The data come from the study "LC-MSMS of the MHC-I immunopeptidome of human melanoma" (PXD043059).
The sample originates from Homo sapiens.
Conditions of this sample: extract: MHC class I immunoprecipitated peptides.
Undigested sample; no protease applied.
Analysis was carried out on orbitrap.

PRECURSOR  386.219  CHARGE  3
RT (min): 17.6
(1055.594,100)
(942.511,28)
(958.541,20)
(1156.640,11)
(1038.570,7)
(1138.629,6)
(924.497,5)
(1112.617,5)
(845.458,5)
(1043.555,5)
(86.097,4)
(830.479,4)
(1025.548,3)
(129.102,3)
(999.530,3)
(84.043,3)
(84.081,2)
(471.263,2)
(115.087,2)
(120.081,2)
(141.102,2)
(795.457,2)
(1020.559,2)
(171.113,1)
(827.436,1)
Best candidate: TPQKRREEL
Certainty: 99%
Mods: none | Share of listed intensity explained: 69% | Residues the ladder does not order: K4-E8
Peaks accounted for:
1055.594: y8
958.541: y7
1156.640: parent
1038.570: y8-NH3
86.097: imm. L/I
830.479: y6
1025.548: b8
84.081: imm. K-NH3
471.263: y7-NH3^2
795.457: internal PQKRRE
171.113: a2